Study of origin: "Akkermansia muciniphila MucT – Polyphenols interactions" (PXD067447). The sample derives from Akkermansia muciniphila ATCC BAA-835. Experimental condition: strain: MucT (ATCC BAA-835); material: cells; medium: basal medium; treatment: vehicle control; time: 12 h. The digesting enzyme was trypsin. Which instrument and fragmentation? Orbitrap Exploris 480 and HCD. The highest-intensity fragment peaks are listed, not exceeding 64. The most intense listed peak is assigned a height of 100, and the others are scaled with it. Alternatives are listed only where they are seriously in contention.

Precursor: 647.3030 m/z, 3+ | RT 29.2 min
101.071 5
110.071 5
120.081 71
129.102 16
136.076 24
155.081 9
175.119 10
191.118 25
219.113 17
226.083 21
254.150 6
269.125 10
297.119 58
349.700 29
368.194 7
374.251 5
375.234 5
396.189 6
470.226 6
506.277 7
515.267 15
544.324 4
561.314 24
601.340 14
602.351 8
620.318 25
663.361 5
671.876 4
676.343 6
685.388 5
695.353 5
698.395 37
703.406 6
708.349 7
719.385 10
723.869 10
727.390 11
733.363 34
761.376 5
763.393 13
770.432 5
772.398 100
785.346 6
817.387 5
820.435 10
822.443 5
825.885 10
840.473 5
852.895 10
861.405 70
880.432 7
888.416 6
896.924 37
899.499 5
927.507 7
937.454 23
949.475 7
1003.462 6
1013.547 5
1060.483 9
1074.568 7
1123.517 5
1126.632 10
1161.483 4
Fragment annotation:
y1 175.12
y3 375.23
y4 561.31
y5 676.34
y6 733.36
y7 880.43
y8 937.45
y10 1123.52
y14++ 825.89
y15++ 861.41
y16++ 896.92
b2 219.11
b9 1003.46
b10 1060.48
y15-NH3++ 852.90
y16-NH3++ 888.42
a2 191.12
imm. Q 101.07
imm. F 120.08
Peptide call: FAAERNQGEGFGDWSIR
Chance of being right: 0.90
Modified residues: none
Elemental formula: C85H122N26O27
Precursor error: -5.2 ppm
Explained intensity: 40%
From protein: Sulfite reductase (NADPH) (Amuc_1294, B2URN3)
Position in protein: 523-539
Probably co-isolated: ASLTIREQNLKDAVLYAPGNGVVR/4 at m/z 646.86, with y5 544.32, y6 601.34, y7 698.40, b8 899.50